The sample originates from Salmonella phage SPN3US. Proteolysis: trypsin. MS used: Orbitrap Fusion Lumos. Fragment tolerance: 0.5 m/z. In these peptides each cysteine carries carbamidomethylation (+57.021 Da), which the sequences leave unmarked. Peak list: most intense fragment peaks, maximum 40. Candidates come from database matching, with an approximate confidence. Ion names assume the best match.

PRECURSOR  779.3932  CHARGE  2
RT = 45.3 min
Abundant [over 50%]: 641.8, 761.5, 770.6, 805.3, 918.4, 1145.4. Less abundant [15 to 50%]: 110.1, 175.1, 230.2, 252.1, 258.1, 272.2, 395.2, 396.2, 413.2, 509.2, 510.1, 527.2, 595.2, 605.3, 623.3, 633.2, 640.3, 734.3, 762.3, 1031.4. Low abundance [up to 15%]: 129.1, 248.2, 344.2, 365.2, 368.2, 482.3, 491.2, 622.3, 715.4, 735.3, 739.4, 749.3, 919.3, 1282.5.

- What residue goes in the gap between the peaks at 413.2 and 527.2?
  Observed 114.0, residue mass 114.0, matched to asparagine (N).

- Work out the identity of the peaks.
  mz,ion
110.1,Imm-H
175.1,y1
248.2,a2
258.1,b2-18
272.2,y2-17
395.2,b3-18
396.2,b3-17
413.2,b3
509.2,b4-18
510.1,b4-17
527.2,b4
605.3,y5
622.3,b5-18
623.3,b5-17
640.3,b5
641.8,y11^2
715.4,y12^2
734.3,y6
770.6,parent-18^2
805.3,y7
918.4,y8
919.3,y8 M+1
1031.4,y9
1145.4,y10
1282.5,y11

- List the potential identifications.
  QFHNIIAESTQNR (confident)